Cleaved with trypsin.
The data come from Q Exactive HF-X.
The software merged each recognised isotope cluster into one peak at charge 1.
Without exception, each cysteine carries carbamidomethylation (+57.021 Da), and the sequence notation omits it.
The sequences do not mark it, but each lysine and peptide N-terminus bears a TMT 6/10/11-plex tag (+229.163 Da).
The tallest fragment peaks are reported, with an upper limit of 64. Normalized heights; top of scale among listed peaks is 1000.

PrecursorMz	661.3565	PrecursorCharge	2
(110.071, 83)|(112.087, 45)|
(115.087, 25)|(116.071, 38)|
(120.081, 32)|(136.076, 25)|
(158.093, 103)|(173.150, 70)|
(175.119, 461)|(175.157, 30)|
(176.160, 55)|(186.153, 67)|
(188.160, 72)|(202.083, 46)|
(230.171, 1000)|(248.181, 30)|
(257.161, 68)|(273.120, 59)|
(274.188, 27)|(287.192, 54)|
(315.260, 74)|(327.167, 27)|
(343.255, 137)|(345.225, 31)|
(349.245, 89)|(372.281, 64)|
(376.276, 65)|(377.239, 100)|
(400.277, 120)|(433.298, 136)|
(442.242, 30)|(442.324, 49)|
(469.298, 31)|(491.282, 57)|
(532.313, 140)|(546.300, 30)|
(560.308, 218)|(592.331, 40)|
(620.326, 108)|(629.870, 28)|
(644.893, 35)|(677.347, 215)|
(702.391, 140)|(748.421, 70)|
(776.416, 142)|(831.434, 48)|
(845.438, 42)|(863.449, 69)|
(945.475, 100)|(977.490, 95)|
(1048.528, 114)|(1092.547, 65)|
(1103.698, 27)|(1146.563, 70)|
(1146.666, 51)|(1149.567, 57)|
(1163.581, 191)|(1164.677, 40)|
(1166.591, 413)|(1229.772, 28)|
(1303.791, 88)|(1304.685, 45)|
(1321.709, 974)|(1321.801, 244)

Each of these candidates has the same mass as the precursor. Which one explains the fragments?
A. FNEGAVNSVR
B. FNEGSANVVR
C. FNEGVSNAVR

Option C, FNEGVSNAVR. b and y ions matched to peaks: 10 for A, 10 for B and 15 for C.

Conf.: near certain, 99%
What each peak is: 112.09 (immonium R-NH3), 120.08 (immonium F), 158.09 (y1-NH3), 175.12 (y1), 230.17 (intact tag), 257.16 (y2-NH3), 273.12 (SNA internal), 274.19 (y2), 345.23 (y3), 349.25 (a1), 377.24 (b1), 442.24 (y4-NH3), 491.28 (b2), 546.30 (y5), 592.33 (a3), 620.33 (b3), 677.35 (b4), 702.39 (y7), 748.42 (a5), 776.42 (b5), 831.43 (y8), 845.44 (b6-H2O), 863.45 (b6), 945.48 (y9), 977.49 (b7), 1048.53 (b8), 1321.71 (p)